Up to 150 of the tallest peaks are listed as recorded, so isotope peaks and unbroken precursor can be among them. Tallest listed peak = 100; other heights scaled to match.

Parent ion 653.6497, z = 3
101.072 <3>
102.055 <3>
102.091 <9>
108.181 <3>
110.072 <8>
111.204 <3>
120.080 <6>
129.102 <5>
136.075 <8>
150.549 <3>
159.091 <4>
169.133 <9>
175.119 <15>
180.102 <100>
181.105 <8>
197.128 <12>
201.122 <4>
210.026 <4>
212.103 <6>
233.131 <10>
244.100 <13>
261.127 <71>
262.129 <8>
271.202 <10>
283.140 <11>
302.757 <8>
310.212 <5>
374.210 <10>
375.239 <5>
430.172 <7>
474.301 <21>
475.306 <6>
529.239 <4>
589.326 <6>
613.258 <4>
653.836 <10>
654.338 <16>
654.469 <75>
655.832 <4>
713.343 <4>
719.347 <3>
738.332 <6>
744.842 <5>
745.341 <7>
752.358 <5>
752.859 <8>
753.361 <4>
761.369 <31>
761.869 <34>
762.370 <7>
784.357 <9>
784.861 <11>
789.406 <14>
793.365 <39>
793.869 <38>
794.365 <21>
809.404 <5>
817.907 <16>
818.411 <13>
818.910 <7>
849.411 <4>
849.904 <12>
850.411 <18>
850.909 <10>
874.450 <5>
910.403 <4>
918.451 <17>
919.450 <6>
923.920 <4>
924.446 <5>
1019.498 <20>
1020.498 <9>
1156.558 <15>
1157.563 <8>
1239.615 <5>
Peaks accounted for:
175.12  y1
375.24  y3
474.30  y4
589.33  y5
789.41  y7
918.45  y8
1019.50  y9
1156.56  y10
744.84  y13++
793.37  y14++
849.90  y15++
261.13  b2
374.21  b3
761.37  y14-CH4SO++
784.36  y14-H2O++
817.91  y15-CH4SO++
197.13  b2-CH4SO
310.21  b3-CH4SO
233.13  a2
201.12  int(SL)
212.10  int(PN)
283.14  int(PNA)
430.17  int(PNAM(+15.99))
102.06  immonium E
110.07  immonium H
262.13  b2 iso1
475.31  y4 iso1
745.34  y13++ iso1
761.87  y14-CH4SO++ iso1
762.37  y14-CH4SO++ iso2
784.86  y14-H2O++ iso1
793.87  y14++ iso1
794.37  y14++ iso2
818.41  y15-CH4SO++ iso1
818.91  y15-CH4SO++ iso2
850.41  y15++ iso1
850.91  y15++ iso2
919.45  y8 iso1
1020.50  y9 iso1
1157.56  y10 iso1
Interpretation: IM(+15.99)LPNAM(+15.99)HTEAEDVSLR
Confidence: 99%
Close rivals: n/a
Mods: oxidation on M2 and oxidation on M7
Monoisotopic mass: 1957.9237 Da
Error: +1.8 ppm
Bonds covered: 11 of 16
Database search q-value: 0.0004
Neutral mass: 1957.927 Da

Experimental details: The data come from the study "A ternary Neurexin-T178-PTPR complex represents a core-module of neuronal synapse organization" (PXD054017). The study covers Mus musculus and Rattus norvegicus. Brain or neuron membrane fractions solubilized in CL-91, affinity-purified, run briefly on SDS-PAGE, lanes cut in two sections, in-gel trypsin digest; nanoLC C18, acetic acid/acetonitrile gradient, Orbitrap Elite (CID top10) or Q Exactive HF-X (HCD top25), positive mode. Cleaved with trypsin.